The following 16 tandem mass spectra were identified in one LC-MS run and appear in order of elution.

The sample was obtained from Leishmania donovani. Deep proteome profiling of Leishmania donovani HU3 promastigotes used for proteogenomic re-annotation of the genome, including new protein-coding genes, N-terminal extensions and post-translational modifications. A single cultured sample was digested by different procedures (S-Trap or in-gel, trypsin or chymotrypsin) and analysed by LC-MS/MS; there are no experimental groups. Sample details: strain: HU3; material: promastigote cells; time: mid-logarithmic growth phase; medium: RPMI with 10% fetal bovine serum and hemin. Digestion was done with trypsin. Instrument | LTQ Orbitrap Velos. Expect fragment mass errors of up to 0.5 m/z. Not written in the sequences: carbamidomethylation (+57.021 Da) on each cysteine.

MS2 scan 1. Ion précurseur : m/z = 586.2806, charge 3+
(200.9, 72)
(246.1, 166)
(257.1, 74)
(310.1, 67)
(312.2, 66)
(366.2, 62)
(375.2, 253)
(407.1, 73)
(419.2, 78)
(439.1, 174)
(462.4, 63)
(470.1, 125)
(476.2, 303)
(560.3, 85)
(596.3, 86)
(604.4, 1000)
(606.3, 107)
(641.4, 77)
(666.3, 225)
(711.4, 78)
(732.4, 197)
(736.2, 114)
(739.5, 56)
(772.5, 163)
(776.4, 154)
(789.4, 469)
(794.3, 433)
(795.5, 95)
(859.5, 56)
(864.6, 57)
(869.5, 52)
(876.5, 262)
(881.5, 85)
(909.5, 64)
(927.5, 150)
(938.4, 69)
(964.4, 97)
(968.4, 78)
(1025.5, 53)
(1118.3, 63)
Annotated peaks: 246.1 (y2) | 375.2 (y3) | 476.2 (y4) | 604.4 (y5) | 732.4 (y6) | 789.4 (y7) | 876.5 (y8) | 439.1 (y8 2+) | 366.2 (b3) | 666.3 (b6) | 794.3 (b7) | 881.5 (b8) | 968.4 (b9) | 1025.5 (b10) | 641.4 (b12 2+) | 859.5 (y8-NH3) | 776.4 (b7-H2O) | 795.5 (b7 13C)
Proposed peptide: VEHTQAQSSGQQTEAR
Confidence: secure
Not ruled out: -
PTMs: none
Theoretical neutral mass: 1755.8136 Da
Precursor mass error: +3.6 ppm
Organism: Leishmania donovani
Precursor neutral mass: 1755.820 Da

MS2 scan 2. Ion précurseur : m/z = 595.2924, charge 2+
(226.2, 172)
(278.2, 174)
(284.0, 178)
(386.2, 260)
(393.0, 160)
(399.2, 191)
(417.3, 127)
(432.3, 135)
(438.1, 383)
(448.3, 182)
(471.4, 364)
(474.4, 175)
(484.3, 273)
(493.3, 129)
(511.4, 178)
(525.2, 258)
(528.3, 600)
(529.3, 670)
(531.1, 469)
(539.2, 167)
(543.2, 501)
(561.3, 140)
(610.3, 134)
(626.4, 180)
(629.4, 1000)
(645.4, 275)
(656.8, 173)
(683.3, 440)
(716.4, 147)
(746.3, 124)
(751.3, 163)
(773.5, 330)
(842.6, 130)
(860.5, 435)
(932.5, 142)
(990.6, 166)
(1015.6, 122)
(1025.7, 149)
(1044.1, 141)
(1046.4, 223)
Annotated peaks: 471.4 (y4) | 528.3 (y5) | 629.4 (y6) | 716.4 (y7) | 773.5 (y8) | 860.5 (y9) | 531.1 (y11 2+) | 417.3 (b4) | 474.4 (b5) | 561.3 (b6) | 511.4 (y5-NH3) | 399.2 (b4-H2O) | 543.2 (b6-H2O)
Proposed peptide: EEASGSTGPQVK
Confidence: secure
Not ruled out: -
PTMs: none
Theoretical neutral mass: 1188.5622 Da
Precursor mass error: +6.7 ppm
Precursor neutral mass: 1188.570 Da

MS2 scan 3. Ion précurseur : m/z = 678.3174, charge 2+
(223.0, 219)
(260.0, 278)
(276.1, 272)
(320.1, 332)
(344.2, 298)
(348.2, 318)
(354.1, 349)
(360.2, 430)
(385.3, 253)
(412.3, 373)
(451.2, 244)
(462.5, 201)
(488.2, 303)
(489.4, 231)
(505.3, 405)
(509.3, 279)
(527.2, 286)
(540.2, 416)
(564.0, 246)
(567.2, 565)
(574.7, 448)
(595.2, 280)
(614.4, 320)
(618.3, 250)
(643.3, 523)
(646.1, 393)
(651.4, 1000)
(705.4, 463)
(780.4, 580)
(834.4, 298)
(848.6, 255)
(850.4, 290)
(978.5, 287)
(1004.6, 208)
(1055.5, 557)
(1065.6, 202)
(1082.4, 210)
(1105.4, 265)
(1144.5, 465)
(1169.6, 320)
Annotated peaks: 360.2 (y3) | 488.2 (y4) | 651.4 (y5) | 780.4 (y6) | 1169.6 (y10) | 705.4 (b7) | 344.2 (b4-NH3) | 850.4 (b8-H2O) | 978.5 (b9-H2O or y8-NH3)
Proposed peptide: SVSSSQEYQGQR
Confidence: secure
Not ruled out: -
PTMs: none
Theoretical neutral mass: 1354.6113 Da
Precursor mass error: +6.6 ppm
Precursor neutral mass: 1354.620 Da

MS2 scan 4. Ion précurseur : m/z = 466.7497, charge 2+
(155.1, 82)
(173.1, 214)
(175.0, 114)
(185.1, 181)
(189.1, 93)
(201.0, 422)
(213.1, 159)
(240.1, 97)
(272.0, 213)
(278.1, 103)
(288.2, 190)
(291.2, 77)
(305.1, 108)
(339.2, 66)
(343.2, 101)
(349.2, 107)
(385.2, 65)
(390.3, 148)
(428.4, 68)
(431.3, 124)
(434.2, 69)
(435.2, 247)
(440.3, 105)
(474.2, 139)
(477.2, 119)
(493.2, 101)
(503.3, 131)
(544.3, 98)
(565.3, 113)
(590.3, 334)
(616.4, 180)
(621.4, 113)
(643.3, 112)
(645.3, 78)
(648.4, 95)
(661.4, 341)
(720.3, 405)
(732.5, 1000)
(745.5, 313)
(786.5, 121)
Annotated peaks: 278.1 (y2) | 349.2 (y3) | 477.2 (y4) | 590.3 (y5) | 661.4 (y6) | 732.5 (y7) | 431.3 (y8 2+) | 201.0 (b2) | 272.0 (b3) | 343.2 (b4) | 786.5 (b8) | 173.1 (a2) | 428.4 (a5)
Proposed peptide: AEAALQAMK
Confidence: secure
Not ruled out: -
PTMs: none
Theoretical neutral mass: 931.4797 Da
Precursor mass error: +5.5 ppm
Precursor neutral mass: 931.485 Da

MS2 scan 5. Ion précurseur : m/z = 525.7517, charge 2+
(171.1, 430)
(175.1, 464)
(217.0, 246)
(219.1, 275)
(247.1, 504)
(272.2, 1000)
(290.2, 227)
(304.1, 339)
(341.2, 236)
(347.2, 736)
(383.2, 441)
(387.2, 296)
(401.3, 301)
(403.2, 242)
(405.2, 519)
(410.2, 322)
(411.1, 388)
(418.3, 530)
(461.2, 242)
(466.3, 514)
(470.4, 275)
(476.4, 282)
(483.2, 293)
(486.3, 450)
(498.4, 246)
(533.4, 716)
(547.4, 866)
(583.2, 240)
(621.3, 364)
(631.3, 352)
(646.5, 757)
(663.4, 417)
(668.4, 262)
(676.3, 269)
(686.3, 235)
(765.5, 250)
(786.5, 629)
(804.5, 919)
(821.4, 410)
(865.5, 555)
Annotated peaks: 175.1 (y1) | 347.2 (y3) | 418.3 (y4) | 547.4 (y5) | 646.5 (y6) | 804.5 (y8) | 247.1 (b2) | 304.1 (b3) | 405.2 (b4) | 387.2 (b4-H2O) | 686.3 (b7-H2O) | 219.1 (a2) | 676.3 (a7)
Proposed peptide: DMGTVEATAR
Confidence: secure
Not ruled out: -
PTMs: none
Theoretical neutral mass: 1049.4812 Da
Precursor mass error: +7.3 ppm
Precursor neutral mass: 1049.489 Da

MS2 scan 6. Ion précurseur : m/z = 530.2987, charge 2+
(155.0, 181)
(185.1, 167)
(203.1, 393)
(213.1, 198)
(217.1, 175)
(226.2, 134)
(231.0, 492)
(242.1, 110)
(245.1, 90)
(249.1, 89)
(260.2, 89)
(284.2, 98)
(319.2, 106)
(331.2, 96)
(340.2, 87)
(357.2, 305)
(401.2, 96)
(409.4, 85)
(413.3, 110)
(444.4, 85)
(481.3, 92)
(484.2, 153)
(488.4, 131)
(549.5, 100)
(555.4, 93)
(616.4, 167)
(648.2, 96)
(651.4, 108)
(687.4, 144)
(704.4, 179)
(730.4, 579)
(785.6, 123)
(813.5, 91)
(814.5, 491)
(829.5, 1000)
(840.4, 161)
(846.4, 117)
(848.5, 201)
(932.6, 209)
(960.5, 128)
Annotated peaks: 488.4 (y4) | 616.4 (y6) | 730.4 (y7) | 829.5 (y8) | 960.5 (y9) | 231.0 (b2) | 444.4 (b4) | 213.1 (b2-H2O) | 484.2 (b5-NH3) | 555.4 (b6-NH3) | 203.1 (a2)
Proposed peptide: VMVNGAVIEK
Confidence: secure
Not ruled out: -
PTMs: none
Theoretical neutral mass: 1058.5794 Da
Precursor mass error: +3.2 ppm
Precursor neutral mass: 1058.583 Da

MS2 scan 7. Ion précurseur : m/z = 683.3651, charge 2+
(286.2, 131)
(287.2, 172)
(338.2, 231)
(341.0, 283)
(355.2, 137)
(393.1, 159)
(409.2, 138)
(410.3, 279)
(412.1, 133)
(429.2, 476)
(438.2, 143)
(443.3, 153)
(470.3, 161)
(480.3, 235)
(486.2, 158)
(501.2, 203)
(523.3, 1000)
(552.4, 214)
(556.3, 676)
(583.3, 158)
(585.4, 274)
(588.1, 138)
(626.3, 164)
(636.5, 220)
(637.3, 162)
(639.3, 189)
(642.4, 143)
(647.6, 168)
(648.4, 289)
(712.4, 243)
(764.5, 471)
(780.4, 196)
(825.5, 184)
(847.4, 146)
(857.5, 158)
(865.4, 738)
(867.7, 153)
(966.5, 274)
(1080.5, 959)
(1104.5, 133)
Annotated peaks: 338.2 (y2) | 409.2 (y3) | 523.3 (y4) | 636.5 (y5) | 764.5 (y6) | 865.4 (y7) | 1080.5 (y9) | 286.2 (b3) | 501.2 (b5) | 847.4 (y7-H2O) | 355.2 (b4-H2O) | 585.4 (b6-NH3) | 712.4 (b7-H2O) | 825.5 (b8-H2O)
Proposed peptide: TAISQTQINAYR
Confidence: secure
Not ruled out: -
PTMs: none
Theoretical neutral mass: 1364.7048 Da
Precursor mass error: +7.9 ppm
Precursor neutral mass: 1364.716 Da

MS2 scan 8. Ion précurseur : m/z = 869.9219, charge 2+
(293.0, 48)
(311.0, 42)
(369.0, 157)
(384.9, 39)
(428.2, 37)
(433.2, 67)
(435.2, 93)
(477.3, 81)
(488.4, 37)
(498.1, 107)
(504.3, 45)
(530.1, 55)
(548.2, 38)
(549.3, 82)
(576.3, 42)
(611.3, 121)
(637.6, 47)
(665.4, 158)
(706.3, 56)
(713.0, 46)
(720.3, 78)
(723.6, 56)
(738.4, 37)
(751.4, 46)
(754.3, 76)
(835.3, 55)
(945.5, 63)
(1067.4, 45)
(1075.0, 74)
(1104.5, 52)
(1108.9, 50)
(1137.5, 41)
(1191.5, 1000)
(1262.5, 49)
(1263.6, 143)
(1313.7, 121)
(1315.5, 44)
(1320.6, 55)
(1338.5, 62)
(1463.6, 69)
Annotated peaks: 665.4 (y5) | 1191.5 (y11) | 1262.5 (y12) | 477.3 (b4) | 548.2 (b5) | 945.5 (b10) | 1338.5 (b13) | 1315.5 (y13-H2O) | 530.1 (b5-H2O) | 1320.6 (b13-H2O)
Proposed peptide: IYEAAPAGTAEYTPER
Confidence: probable
Not ruled out: -
PTMs: none
Theoretical neutral mass: 1737.8210 Da
Precursor mass error: +4.8 ppm
Precursor neutral mass: 1737.829 Da

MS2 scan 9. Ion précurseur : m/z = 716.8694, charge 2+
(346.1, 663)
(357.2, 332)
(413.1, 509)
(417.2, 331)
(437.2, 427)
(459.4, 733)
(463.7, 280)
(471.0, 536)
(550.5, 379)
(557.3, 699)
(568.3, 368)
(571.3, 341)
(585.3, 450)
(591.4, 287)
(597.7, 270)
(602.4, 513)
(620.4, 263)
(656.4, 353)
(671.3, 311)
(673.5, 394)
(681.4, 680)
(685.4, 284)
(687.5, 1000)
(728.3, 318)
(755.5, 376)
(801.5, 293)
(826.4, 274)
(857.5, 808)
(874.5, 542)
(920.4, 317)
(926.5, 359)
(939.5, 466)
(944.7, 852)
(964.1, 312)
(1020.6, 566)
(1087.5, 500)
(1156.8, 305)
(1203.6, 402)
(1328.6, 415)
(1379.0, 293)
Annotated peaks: 346.1 (y3) | 459.4 (y4) | 687.5 (y6) | 857.5 (y8) | 944.7 (y9) | 1087.5 (b11) | 463.7 (y9-H2O 2+) | 357.2 (b4-NH3) | 728.3 (b8-H2O)
Proposed peptide: GTNTDSGLEVLQAK
Confidence: probable
Not ruled out: -
PTMs: none
Theoretical neutral mass: 1431.7205 Da
Precursor mass error: +2.6 ppm
Organism: Leishmania donovani
Precursor neutral mass: 1431.724 Da

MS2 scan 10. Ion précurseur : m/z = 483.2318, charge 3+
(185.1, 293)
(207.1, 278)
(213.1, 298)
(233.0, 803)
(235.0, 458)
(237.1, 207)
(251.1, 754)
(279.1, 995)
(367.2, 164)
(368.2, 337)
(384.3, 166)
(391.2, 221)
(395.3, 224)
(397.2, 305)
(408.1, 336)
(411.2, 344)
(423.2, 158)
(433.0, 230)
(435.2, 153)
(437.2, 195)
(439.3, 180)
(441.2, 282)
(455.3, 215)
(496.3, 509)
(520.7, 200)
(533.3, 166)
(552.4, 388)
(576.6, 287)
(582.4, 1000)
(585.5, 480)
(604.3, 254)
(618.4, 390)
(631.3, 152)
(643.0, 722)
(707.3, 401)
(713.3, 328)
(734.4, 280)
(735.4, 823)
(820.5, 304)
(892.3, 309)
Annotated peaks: 735.4 (y7) | 368.2 (y7 2+) | 437.2 (y8 2+) | 520.7 (y10 2+) | 585.5 (y11 2+) | 643.0 (y12 2+) | 279.1 (b2) | 408.1 (b3) | 713.3 (b6) | 251.1 (a2)
Proposed peptide: YDEAPHPFGGMVK
Confidence: probable
Not ruled out: -
PTMs: none
Theoretical neutral mass: 1446.6602 Da
Precursor mass error: +9.2 ppm
Precursor neutral mass: 1446.674 Da

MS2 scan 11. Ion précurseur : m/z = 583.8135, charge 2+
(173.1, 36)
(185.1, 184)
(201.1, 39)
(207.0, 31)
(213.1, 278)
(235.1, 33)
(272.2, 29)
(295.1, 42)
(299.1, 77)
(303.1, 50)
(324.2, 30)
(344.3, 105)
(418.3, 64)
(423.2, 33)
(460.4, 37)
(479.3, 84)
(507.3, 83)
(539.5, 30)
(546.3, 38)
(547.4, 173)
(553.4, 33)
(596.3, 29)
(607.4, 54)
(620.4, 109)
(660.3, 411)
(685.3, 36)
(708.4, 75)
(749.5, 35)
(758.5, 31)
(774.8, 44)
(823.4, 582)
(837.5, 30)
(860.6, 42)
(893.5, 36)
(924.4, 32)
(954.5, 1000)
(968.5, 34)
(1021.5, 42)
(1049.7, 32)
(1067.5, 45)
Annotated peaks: 303.1 (y3) | 418.3 (y4) | 547.4 (y5) | 660.3 (y6) | 823.4 (y7) | 954.5 (y8) | 1067.5 (y9) | 213.1 (b2) | 344.3 (b3) | 507.3 (b4) | 620.4 (b5) | 749.5 (b6) | 185.1 (a2) | 479.3 (a4) | 893.5 (a8)
Proposed peptide: VLMYIEDGVK
Confidence: secure
Not ruled out: -
PTMs: none
Theoretical neutral mass: 1165.6053 Da
Precursor mass error: +6.1 ppm
Organism: Leishmania donovani
Precursor neutral mass: 1165.612 Da

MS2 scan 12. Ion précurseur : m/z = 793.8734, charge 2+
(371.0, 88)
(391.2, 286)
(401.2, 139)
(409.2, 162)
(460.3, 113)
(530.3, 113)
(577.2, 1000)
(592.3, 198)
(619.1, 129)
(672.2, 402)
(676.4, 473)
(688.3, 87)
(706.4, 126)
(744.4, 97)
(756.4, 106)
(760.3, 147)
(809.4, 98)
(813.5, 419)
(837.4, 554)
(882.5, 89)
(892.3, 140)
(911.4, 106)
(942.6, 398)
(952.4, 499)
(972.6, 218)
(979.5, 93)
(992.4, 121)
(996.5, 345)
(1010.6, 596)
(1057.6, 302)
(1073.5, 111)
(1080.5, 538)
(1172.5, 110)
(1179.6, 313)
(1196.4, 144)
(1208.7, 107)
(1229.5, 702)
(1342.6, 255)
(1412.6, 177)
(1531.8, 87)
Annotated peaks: 391.2 (y3) | 577.2 (y4) | 676.4 (y5) | 813.5 (y6) | 942.6 (y7) | 1057.6 (y8) | 1172.5 (y9) | 1229.5 (y10) | 1342.6 (y11) | 672.2 (y11 2+) | 530.3 (b5) | 911.4 (b8) | 1010.6 (b9) | 1196.4 (b10) | 1412.6 (b12) | 756.4 (b7-H2O) | 992.4 (b9-H2O)
Proposed peptide: MLIGDDEHVWTDR
Confidence: secure
Not ruled out: -
PTMs: none
Theoretical neutral mass: 1585.7195 Da
Precursor mass error: +8.0 ppm
Precursor neutral mass: 1585.732 Da

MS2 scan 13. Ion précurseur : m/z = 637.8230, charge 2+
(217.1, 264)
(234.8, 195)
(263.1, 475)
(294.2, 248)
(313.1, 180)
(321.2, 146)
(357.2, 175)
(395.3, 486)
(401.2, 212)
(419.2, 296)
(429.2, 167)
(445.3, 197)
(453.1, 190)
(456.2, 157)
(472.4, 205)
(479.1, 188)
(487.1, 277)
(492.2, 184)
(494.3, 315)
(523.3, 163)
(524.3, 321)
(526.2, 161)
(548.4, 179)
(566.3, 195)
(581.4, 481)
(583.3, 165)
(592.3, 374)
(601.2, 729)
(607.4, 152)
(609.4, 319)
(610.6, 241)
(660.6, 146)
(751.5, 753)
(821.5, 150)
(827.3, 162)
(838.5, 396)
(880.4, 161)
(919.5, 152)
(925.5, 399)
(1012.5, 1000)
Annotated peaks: 294.2 (y2) | 395.3 (y3) | 494.3 (y4) | 581.4 (y5) | 751.5 (y7) | 838.5 (y8) | 925.5 (y9) | 1012.5 (y10) | 263.1 (b2) | 524.3 (b5) | 880.4 (b9) | 821.5 (y8-NH3) | 419.2 (b4-H2O)
Proposed peptide: FDSSSLGSVTFK
Confidence: secure
Not ruled out: -
PTMs: none
Theoretical neutral mass: 1273.6190 Da
Precursor mass error: +9.7 ppm
Precursor neutral mass: 1273.631 Da

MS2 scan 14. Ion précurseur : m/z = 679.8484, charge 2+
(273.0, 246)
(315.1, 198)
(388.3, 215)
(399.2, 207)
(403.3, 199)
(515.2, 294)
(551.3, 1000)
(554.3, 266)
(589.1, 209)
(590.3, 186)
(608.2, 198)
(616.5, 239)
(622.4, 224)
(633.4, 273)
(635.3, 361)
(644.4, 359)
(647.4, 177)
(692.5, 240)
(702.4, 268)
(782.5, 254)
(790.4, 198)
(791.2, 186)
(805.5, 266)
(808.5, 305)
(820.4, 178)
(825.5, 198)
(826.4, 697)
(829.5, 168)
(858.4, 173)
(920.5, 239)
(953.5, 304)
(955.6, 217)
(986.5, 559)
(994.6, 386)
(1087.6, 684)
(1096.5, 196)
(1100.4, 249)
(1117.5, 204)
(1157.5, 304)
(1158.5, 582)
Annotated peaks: 388.3 (y3) | 551.3 (y4) | 622.4 (y5) | 826.4 (y7) | 986.5 (y8) | 1087.6 (y9) | 1158.5 (y10) | 808.5 (b8) | 515.2 (b5-H2O) | 790.4 (b8-H2O) | 953.5 (b9-H2O)
Proposed peptide: SIATCFGAYQLK
Confidence: secure
Not ruled out: -
PTMs: only the fixed ones
Theoretical neutral mass: 1357.6700 Da
Precursor mass error: +9.0 ppm
Precursor neutral mass: 1357.682 Da

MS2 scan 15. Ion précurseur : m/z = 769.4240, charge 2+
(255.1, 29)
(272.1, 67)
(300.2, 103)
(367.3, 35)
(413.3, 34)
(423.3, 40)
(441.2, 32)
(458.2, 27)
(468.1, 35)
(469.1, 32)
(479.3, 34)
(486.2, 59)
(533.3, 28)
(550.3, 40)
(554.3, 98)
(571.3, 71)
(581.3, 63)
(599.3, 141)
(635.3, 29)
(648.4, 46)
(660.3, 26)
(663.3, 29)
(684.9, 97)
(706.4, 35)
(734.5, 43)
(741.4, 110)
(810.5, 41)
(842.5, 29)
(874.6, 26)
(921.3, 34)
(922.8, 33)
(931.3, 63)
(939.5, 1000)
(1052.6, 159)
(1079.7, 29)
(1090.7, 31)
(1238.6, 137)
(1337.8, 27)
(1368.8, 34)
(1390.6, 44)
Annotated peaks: 741.4 (y7) | 842.5 (y8) | 939.5 (y9) | 1052.6 (y10) | 1238.6 (y12) | 300.2 (b2) | 486.2 (b4) | 599.3 (b5) | 441.2 (y4-NH3) | 468.1 (b4-H2O) | 581.3 (b5-H2O) | 272.1 (a2) | 571.3 (a5)
Proposed peptide: WLGELPTPEGALVR
Confidence: probable
Not ruled out: -
PTMs: none
Theoretical neutral mass: 1536.8300 Da
Precursor mass error: +2.2 ppm
Precursor neutral mass: 1536.833 Da

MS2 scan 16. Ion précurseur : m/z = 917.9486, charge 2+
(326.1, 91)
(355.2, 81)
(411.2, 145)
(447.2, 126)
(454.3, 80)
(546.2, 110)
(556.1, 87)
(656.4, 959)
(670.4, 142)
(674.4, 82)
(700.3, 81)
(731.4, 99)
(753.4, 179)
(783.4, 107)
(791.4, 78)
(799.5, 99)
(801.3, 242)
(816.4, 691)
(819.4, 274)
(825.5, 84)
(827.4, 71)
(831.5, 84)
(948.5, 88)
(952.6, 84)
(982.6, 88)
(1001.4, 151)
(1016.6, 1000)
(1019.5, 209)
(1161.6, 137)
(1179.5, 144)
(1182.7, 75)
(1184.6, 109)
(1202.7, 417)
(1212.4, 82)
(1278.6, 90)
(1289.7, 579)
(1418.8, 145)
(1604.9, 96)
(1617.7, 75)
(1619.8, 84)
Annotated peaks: 656.4 (y6) | 816.4 (y7) | 1016.6 (y9) | 1202.7 (y10) | 1289.7 (y11) | 1418.8 (y12) | 1604.9 (y14) | 546.2 (b5) | 819.4 (b7) | 1019.5 (b9) | 1179.5 (b10) | 1617.7 (b14) | 799.5 (y7-NH3) | 1184.6 (y10-H2O) | 801.3 (b7-H2O) | 1001.4 (b9-H2O) | 1161.6 (b10-H2O) | 791.4 (a7)
Proposed peptide: VMDAESWVTCPLDIAK
Confidence: secure
Not ruled out: -
PTMs: only the fixed ones
Theoretical neutral mass: 1833.8641 Da
Precursor mass error: +10.1 ppm
Precursor neutral mass: 1833.883 Da